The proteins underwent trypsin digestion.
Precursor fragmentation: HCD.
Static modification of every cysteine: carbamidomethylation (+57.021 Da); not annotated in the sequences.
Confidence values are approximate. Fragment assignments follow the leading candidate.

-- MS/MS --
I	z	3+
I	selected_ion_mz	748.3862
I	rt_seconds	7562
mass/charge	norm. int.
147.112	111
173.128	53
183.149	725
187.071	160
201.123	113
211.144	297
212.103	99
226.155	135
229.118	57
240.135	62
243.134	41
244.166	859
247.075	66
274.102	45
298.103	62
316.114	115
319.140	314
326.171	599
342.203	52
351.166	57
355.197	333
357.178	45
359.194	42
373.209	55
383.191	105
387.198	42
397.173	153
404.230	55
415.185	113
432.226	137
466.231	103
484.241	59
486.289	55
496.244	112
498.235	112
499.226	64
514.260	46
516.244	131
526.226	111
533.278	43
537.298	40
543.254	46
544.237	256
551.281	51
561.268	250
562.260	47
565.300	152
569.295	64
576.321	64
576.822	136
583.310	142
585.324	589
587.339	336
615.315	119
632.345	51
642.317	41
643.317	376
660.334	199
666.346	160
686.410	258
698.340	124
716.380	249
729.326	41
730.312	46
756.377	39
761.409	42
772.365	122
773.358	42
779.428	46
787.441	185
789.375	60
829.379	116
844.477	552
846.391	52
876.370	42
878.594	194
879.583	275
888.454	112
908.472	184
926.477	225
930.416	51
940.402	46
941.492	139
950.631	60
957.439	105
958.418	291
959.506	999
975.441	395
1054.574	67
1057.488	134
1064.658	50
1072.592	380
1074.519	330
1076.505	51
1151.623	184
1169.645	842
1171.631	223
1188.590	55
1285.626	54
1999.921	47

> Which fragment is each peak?
| m/z | ion |
|---|---|
| 147.11 | y1 |
| 244.17 | y2 |
| 373.21 | y3 |
| 486.29 | y4 |
| 587.34 | y5 |
| 686.41 | y6 |
| 844.48 | y8 |
| 959.51 | y9 |
| 1072.59 | y10 |
| 1169.65 | y11 |
| 585.32 | y11++ |
| 319.14 | b3 |
| 432.23 | b4 |
| 561.27 | b5 |
| 660.33 | b6 |
| 789.38 | b7 |
| 846.39 | b8 |
| 975.44 | b9 |
| 1074.52 | b10 |
| 226.16 | y2-H2O |
| 355.20 | y3-H2O |
| 941.49 | y9-H2O |
| 1054.57 | y10-H2O |
| 1151.62 | y11-H2O |
| 576.32 | y11-H2O++ |
| 543.25 | b5-H2O |
| 544.24 | b5-NH3 |
| 642.32 | b6-H2O |
| 643.32 | b6-NH3 |
| 829.38 | b8-NH3 |
| 957.44 | b9-H2O |
| 958.42 | b9-NH3 |
| 1057.49 | b10-NH3 |
| 404.23 | a4 |
| 632.35 | a6 |
| 173.13 | int. TV-CO |
| 183.15 | int. PL-CO |
| 187.07 | int. EG |
| 201.12 | int. TV |
| 211.14 | int. PL |
| 229.12 | int. EV |
| 243.13 | int. LE |
| 274.10 | int. DGT |
| 298.10 | int. EGE-H2O |
| 316.11 | int. EGE |
| 326.17 | int. EVP |
| 342.20 | int. LEV |
| 357.18 | int. NLE |
| 359.19 | int. GTVT |
| 383.19 | int. GEVP |
| 415.19 | int. EVEG |
| 484.24 | int. PLDGT |
| 583.31 | int. PLDGTV |

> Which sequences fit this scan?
{"FGNLEVEGEVPLDGTVTLEPK": "99%"}

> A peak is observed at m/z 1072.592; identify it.
At m/z 1072.592 the ion is y10, which denotes the last 10 residues (LDGTVTLEPK), charge 1+.

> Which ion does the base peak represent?
Identity of m/z 959.506: y9 - the last 9 residues (DGTVTLEPK), charge 1+.

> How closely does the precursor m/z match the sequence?
Taking 748.3862 as the calculated m/z, the error equals -0.1 ppm.